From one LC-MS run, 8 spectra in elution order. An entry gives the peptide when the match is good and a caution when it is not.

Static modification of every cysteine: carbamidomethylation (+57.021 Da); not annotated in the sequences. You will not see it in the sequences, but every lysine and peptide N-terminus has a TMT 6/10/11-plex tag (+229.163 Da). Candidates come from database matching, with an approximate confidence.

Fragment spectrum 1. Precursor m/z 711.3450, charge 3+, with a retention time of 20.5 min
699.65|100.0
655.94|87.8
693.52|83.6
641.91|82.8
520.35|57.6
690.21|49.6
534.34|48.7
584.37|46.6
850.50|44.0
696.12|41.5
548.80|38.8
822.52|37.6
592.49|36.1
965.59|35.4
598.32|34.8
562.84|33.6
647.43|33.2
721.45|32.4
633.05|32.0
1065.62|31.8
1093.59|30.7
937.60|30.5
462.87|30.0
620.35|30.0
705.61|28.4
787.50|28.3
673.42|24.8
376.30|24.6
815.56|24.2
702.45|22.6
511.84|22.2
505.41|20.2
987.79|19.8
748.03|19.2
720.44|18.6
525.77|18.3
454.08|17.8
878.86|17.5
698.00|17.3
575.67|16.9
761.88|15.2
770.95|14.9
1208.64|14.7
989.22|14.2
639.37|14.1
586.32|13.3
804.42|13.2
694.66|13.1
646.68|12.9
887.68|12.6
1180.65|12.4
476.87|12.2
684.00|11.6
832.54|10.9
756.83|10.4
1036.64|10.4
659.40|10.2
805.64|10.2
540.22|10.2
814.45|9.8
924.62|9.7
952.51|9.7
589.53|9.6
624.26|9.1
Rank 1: unknown

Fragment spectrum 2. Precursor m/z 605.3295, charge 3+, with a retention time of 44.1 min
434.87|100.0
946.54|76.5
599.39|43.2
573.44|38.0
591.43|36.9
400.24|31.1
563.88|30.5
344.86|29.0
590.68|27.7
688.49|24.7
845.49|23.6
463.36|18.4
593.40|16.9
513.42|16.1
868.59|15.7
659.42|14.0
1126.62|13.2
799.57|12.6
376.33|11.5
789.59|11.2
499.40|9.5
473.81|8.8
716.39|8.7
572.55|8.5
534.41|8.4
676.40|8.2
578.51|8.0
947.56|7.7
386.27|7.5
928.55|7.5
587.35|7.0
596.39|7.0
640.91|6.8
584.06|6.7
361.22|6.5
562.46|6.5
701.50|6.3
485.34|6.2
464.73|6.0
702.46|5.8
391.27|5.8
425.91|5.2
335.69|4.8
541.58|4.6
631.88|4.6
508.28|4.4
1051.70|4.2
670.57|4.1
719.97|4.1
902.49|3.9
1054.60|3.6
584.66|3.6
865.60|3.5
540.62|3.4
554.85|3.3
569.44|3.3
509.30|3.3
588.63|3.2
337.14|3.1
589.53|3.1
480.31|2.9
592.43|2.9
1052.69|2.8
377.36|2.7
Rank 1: GGDSIGETPT(-h2o)PGASK 85%
Formula: C72[13C]8H130N18[15N]2O27
Matched intensity: 71%
Taxon: Homo sapiens
Ions assigned: 376.33 y1+ +K | 463.36 y2+ +S | 534.41 y3+ +A | 591.43 y4+ +G | 688.49 y5+ +P | 344.86 y5++ | 386.27 y6++ +T(-h2o) | 868.59 y7+ +P | 434.87 y7++ | 485.34 y8++ +T | 578.51 y10++ +GE | 659.42 b5+ | 716.39 b6+ +G | 845.49 b7+ +E | 946.54 b8+ +T | 473.81 b8++ | 1126.62 b10+ +PT(-h2o) | 563.88 b10++ | 640.91 b12++ +PG | 676.40 b13++ +A | 719.97 b14++ +S | 573.44 y4-H2O+ | 928.55 b8-H2O+ | 513.42 b9-H2O++ | 554.85 b10-H2O++ | 631.88 b12-H2O++ | 599.39 prec-H2O+++ | 377.36 y1+ M+1 | 592.43 y4+ M+1 | 947.56 b8+ M+1

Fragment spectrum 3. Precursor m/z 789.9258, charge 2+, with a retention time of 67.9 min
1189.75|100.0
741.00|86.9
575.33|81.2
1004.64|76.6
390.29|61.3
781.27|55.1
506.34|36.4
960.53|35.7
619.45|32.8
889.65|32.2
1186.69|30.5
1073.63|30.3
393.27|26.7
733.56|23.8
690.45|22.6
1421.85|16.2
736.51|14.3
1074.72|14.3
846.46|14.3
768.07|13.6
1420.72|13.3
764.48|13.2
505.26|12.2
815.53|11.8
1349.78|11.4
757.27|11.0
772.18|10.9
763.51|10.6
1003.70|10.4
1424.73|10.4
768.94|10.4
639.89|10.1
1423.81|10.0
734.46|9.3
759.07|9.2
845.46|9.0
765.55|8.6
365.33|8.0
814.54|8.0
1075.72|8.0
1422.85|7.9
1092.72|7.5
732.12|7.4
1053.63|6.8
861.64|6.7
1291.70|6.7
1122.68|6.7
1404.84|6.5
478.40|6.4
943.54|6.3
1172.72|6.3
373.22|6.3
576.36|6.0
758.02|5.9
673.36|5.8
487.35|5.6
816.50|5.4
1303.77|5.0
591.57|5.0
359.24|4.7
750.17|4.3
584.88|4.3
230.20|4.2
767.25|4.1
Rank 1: YLINGVNAN(deam)NTR 95%
Formula: C65[13C]4H112N19[15N]O22
Matched intensity: 55%
Taxon: Homo sapiens
Ions assigned: 390.29 y3+ +NTR | 505.26 y4+ +N(deam) | 576.36 y5+ +A | 690.45 y6+ +N | 846.46 y8+ +GV | 960.53 y9+ +N | 1073.63 y10+ +I | 1186.69 y11+ +L | 393.27 b1+ +Y | 506.34 b2+ +L | 619.45 b3+ +I | 733.56 b4+ +N | 889.65 b6+ +GV | 1003.70 b7+ +N | 1074.72 b8+ +A | 1189.75 b9+ +N(deam) | 1303.77 b10+ +N | 1404.84 b11+ +T | 373.22 y3-NH3+ | 487.35 y4-H2O+ | 673.36 y6-NH3+ | 943.54 y9-NH3+ | 584.88 y11-H2O++ | 1172.72 b9-NH3+ | 365.33 a1+ | 478.40 a2+ | 591.57 a3+ | 861.64 a6+ | 781.27 prec-H2O++ | 734.46 b4+ M+1 | 1075.72 b8+ M+1

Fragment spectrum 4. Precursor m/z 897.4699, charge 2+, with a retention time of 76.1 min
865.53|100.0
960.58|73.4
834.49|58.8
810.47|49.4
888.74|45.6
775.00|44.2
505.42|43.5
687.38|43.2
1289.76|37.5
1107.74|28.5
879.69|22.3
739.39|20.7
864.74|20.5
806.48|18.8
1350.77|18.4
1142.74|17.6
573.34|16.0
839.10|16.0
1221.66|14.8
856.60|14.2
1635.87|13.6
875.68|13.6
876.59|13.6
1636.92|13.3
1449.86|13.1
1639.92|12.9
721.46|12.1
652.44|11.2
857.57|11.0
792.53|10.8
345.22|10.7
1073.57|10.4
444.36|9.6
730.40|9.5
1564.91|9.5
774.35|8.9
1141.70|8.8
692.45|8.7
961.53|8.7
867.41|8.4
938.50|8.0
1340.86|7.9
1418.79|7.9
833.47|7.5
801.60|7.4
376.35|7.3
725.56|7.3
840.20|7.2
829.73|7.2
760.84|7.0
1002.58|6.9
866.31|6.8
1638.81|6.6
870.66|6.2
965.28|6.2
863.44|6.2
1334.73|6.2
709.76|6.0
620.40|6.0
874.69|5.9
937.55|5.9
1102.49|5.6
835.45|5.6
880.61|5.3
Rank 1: DVQ(deam)NFPAATDEK 95%
Formula: C73[13C]8H126N16[15N]2O27
Matched intensity: 48%
Taxon: Homo sapiens
Ions assigned: 376.35 y1+ +K | 505.42 y2+ +E | 620.40 y3+ +D | 721.46 y4+ +T | 792.53 y5+ +A | 863.44 y6+ +A | 960.58 y7+ +P | 1107.74 y8+ +F | 1221.66 y9+ +N | 1350.77 y10+ +Q(deam) | 1449.86 y11+ +V | 725.56 y11++ | 345.22 b1+ +D | 444.36 b2+ +V | 573.34 b3+ +Q(deam) | 687.38 b4+ +N | 834.49 b5+ +F | 1002.58 b7+ +PA | 1073.57 b8+ +A | 1289.76 b10+ +TD | 1418.79 b11+ +E | 806.48 a5+ | 888.74 prec-H2O++ | 835.45 b5+ M+1 | 961.53 y7+ M+1

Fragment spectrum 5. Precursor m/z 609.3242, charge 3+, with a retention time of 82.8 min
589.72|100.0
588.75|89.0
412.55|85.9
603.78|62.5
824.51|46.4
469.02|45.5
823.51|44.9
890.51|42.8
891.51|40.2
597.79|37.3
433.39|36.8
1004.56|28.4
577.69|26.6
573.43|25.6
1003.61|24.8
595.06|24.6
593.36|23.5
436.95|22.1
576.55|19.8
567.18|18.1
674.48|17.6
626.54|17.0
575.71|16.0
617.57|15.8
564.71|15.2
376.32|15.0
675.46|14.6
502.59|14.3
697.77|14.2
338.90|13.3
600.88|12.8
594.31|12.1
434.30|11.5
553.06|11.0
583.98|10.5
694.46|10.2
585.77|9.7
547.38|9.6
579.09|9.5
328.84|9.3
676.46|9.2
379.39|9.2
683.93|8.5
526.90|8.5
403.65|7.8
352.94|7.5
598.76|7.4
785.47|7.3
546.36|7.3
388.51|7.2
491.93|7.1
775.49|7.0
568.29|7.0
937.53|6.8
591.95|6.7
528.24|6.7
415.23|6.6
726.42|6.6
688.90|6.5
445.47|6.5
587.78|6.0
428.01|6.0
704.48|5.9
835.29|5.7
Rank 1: TGGTQTDLFT(-h2o)CGK 90%
Formula: C73[13C]8H130N18[15N]2O25S
Matched intensity: 41%
Ions assigned: 376.32 y1+ +K | 433.39 y2+ +G | 593.36 y3+ +C | 676.46 y4+ +T(-h2o) | 338.90 y4++ | 823.51 y5+ +F | 412.55 y5++ | 469.02 y6++ +L | 445.47 b3+ +TGG | 546.36 b4+ +T | 674.48 b5+ +Q | 775.49 b6+ +T | 890.51 b7+ +D | 1003.61 b8+ +L | 502.59 b8++ | 617.57 b10++ +FT(-h2o) | 379.39 b6-H2O++ | 436.95 b7-H2O++ | 603.78 prec-H2O+++ | 434.30 y2+ M+1 | 594.31 y3+ M+1

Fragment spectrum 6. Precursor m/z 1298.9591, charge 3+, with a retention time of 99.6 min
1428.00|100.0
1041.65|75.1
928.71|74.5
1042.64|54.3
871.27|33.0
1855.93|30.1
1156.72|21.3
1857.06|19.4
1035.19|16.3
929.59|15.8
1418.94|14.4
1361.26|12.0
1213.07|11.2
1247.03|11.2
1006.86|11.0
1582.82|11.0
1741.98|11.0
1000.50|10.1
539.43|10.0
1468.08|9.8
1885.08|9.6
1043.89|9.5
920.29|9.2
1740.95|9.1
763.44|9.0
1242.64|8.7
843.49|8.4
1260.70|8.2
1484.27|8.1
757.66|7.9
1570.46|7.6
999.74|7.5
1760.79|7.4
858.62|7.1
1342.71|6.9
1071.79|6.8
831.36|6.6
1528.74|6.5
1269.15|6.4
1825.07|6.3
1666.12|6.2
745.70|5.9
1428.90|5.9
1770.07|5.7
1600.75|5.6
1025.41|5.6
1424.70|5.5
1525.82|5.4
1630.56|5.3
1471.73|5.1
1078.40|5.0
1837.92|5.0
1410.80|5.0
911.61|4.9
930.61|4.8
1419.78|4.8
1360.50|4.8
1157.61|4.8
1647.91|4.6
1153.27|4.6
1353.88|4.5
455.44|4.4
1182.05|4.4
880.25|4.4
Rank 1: QLSQATAAATN(deam)HTTDNGVGPEEESVDPNQYYK 70%; alternatively QLSQATAAATNHTTDN(deam)GVGPEEESVDPNQYYK 25%
The site of the modification is ambiguous.
Taxon: Homo sapiens
Ions assigned for the leading candidate: 539.43 y2+ +YK | 1041.65 y6+ | 1156.72 y7+ +D | 1342.71 y9+ +SV | 1471.73 y10+ +E | 1600.75 y11+ +E | 757.66 b5+ | 858.62 b6+ +T | 1000.50 b8+ +AA | 1071.79 b9+ +A | 1424.70 b12+ +TN(deam)H | 1525.82 b13+ +T | 763.44 b13++ | 1741.98 b15+ +TD | 871.27 b15++ | 1855.93 b16+ +N | 928.71 b16++ | 1006.86 b18++ +GV | 1035.19 b19++ +G | 1213.07 b22++ +PEE | 1428.00 b26++ | 1582.82 y11-H2O+ | 911.61 b7-H2O+ | 1837.92 b16-H2O+ | 1361.26 b25-H2O++ | 1418.94 b26-H2O++ | 1042.64 y6+ M+1 | 1157.61 y7+ M+1 | 1857.06 b16+ M+1

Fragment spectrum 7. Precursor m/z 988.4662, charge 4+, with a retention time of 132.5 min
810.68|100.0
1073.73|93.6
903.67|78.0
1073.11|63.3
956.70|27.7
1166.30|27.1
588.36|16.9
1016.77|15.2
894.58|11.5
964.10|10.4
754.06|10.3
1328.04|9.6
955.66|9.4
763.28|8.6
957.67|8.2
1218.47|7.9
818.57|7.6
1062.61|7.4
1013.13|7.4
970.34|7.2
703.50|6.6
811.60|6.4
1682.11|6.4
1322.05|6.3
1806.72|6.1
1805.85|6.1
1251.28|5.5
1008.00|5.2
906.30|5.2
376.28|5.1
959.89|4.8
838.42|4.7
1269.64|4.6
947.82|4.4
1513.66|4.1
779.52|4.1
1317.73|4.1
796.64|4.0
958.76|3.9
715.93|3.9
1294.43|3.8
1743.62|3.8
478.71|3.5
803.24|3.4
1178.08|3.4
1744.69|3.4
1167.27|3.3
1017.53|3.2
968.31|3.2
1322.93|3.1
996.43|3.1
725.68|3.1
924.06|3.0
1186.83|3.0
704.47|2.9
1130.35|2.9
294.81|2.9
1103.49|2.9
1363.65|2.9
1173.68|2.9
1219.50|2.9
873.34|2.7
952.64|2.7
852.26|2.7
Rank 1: MLPHAPGVQM(ox)QAIPEDAIPEESGDEDEDDPDK picked at isotope +1 65%; alternatively M(ox)LPHAPGVQMQAIPEDAIPEESGDEDEDDPDK picked at isotope +1 20%
The site of the modification is ambiguous.
Taxon: Homo sapiens
Ions assigned for the leading candidate: 376.28 y1+ +K | 588.36 y3+ +PD | 294.81 y3++ | 703.50 y4+ +D | 818.57 y5+ +D | 1062.61 y7+ +DE | 1363.65 y10+ +GDE | 1805.85 y14+ | 903.67 y14++ | 1166.30 y19++ | 779.52 b5+ | 754.06 b12++ | 810.68 b13++ +I | 1016.77 b17++ | 1073.11 b18++ +I | 1294.43 b22++ | 1173.68 y8-H2O+ | 894.58 y14-H2O++ | 704.47 y4+ M+1 | 1806.72 y14+ M+1

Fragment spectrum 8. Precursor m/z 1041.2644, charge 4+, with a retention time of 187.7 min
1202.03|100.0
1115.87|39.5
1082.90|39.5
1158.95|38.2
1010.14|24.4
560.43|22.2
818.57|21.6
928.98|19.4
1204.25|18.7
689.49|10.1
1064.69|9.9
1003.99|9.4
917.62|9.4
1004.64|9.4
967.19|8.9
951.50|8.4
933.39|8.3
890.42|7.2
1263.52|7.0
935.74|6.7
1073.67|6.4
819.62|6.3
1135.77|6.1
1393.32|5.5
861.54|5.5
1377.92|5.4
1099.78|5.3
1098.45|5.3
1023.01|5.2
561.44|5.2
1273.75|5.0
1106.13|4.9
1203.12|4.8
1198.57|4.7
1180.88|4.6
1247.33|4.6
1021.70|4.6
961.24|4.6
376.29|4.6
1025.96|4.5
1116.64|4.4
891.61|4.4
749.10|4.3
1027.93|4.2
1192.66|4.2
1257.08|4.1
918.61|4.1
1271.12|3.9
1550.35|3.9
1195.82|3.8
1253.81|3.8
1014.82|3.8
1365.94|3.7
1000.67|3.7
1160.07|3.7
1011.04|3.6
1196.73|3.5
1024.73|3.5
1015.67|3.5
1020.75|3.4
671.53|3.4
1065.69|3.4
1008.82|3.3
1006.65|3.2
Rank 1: N(deam)GSFWRPPPLNPYLHGMSEEQETEAFVEEPSK 80%; alternatively NGSFWRPPPLN(deam)PYLHGMSEEQETEAFVEEPSK 5%
The site of the modification is ambiguous.
Taxon: Homo sapiens
Ions assigned for the leading candidate: 376.29 y1+ +K | 560.43 y3+ +PS | 689.49 y4+ +E | 818.57 y5+ +E | 917.62 y6+ +V | 1064.69 y7+ +F | 1135.77 y8+ +A | 749.10 b11++ | 935.74 b14++ +PYL | 933.39 b22+++ | 967.19 b23+++ +T | 1010.14 b24+++ +E | 1082.90 b26+++ +AF | 1115.87 b27+++ +V | 1158.95 b28+++ +E | 1202.03 b29+++ +E | 671.53 y4-H2O+ | 1003.99 b15++ or b24-H2O+++ | 561.44 y3+ M+1 | 819.62 y5+ M+1 | 918.61 y6+ M+1 | 1065.69 y7+ M+1

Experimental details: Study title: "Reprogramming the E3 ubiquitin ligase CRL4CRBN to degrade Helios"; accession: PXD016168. Sample species: Homo sapiens. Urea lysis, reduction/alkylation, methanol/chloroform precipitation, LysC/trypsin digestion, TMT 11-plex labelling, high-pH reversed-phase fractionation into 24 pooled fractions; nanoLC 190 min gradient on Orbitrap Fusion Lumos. Experimental condition: run type: fraction series; strain: Jurkat; material: cells; health: T-cell acute lymphoblastic leukemia cell line; time: 4 hours; tmt channels: vehicle (DMSO) x3, ALV1 1 µM, ALV2 1 µM; fraction: 13. Proteolysis was carried out with trypsin. Precursors were fragmented using CID; instrument: Orbitrap Fusion Lumos. MS2 resolution: low (0.5 m/z tolerance).